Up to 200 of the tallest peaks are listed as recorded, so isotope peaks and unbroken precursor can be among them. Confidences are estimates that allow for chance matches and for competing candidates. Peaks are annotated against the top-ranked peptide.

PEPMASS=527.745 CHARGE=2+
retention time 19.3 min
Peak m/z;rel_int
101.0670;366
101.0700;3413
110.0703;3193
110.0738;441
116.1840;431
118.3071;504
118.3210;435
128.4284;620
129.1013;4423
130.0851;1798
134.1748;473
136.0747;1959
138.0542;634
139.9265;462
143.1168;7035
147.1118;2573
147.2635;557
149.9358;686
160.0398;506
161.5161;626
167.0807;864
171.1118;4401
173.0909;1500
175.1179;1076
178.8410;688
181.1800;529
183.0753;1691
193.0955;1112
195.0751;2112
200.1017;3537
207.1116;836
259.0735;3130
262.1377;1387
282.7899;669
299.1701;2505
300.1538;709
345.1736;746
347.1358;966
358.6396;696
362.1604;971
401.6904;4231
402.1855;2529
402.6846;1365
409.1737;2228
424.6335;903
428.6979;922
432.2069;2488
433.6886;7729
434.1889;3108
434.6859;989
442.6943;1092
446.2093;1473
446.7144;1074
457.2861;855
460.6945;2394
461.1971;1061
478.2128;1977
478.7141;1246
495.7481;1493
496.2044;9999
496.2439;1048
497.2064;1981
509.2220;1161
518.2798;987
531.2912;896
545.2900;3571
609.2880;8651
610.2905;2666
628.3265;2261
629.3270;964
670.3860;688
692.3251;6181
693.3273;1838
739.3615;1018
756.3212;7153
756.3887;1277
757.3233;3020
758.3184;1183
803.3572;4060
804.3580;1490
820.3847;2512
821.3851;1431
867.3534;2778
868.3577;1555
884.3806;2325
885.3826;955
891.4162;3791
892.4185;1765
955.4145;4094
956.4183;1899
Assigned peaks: y_1 = 147.1118, y_2 = 262.1377, y_3 = 409.1737, y_4 = 496.2044, y_5 = 609.2880, y_6 = 756.3212, y_7 = 884.3806, y_7^2+ = 442.6943, y_8 = 955.4145, y_8^2+ = 478.2128, b_2 = 171.1118, b_3 = 299.1701, b_4 = 446.2093, y_1-18 = 129.1013, y_1-17 = 130.0851, y_3-64 = 345.1736, y_4-64 = 432.2069, y_5-64 = 545.2900, y_6-64 = 692.3251, y_7-64 = 820.3847, y_7-17 = 867.3534, y_7-18^2+ = 433.6886, y_8-64 = 891.4162, a_2 = 143.1168, precursor-64^2+ = 495.7481, internal AQ = 200.1017, internal AQM[+15.9949] = 347.1358, Q immonium = 101.0700, y_7-18^2+ 13C = 434.1889, y_8^2+ 13C = 478.7141, y_4 13C = 497.2064, y_5 13C = 610.2905, y_6-64 13C = 693.3273, y_6 13C = 757.3233, y_7-64 13C = 821.3851, y_7-17 13C = 868.3577, y_7 13C = 885.3826, y_8-64 13C = 892.4185, y_8 13C = 956.4183
First choice: VAQM[+15.9949]LSM[+15.9949]DK
Conf.: 0.99
Next best: none close
Formula: C42H75N11O16S2
Backbone bonds with an ion: 8 of 8
Residues whose order the peaks leave open: none

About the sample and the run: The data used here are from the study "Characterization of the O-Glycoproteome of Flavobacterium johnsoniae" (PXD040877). Sample origin: Flavobacterium johnsoniae UW101. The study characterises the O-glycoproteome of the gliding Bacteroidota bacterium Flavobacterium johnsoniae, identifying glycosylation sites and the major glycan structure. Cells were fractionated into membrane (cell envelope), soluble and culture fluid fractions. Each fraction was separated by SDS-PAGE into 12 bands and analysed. Protease: trypsin. Instrument | Orbitrap Fusion Lumos.